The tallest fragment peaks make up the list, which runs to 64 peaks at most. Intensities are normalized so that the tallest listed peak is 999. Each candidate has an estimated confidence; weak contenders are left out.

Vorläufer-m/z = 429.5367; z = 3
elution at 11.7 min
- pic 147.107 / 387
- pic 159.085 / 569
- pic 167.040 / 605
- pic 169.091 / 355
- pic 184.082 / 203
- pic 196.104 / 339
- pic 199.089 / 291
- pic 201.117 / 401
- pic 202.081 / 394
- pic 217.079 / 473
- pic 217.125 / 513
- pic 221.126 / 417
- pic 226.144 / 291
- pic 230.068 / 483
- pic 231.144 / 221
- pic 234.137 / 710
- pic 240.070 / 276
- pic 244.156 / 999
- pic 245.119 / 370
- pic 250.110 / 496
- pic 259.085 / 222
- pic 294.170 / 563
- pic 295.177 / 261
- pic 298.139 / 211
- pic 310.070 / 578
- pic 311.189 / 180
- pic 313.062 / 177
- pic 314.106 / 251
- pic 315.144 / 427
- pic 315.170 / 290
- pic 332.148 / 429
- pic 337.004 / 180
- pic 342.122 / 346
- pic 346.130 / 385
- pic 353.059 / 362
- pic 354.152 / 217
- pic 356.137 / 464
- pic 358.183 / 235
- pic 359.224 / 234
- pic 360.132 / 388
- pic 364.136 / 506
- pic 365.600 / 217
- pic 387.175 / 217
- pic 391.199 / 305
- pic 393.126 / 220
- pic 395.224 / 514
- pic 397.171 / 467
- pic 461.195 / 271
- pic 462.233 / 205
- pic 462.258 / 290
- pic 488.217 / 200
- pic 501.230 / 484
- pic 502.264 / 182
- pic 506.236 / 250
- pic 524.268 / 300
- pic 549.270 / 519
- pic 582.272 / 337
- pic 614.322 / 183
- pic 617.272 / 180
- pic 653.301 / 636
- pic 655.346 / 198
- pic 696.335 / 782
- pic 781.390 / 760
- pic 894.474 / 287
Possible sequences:
- YNDLKEETFK, firm
Mods: none; Molecular formula: C58H87N13O20; Calculated monoisotopic mass: 1285.6190 Da; Cleavages seen: 7 of 9; Protein: Albumin (ALB, P19121)
Explained peaks: {"y1": 147.11, "a2": 250.11, "y2": 294.17, "y2 M+1": 295.18, "int. EET-H2O": 342.12, "int. EET": 360.13, "int. KEE": 387.18, "y6²⁺": 391.20, "b3": 393.13, "y3": 395.22, "b4-H2O": 488.22, "b4": 506.24, "y4": 524.27, "b5-NH3": 617.27, "y5": 653.30, "y6": 781.39, "y7": 894.47}

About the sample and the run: In terms of species, the sample is from Gallus gallus. Experimental condition: strain: Hy-line Brown; material: serum; heat stress: chronic cyclic 27-35 °C; method: nanoLC-MS/MS Q-TOF positive mode. enzyme=trypsin.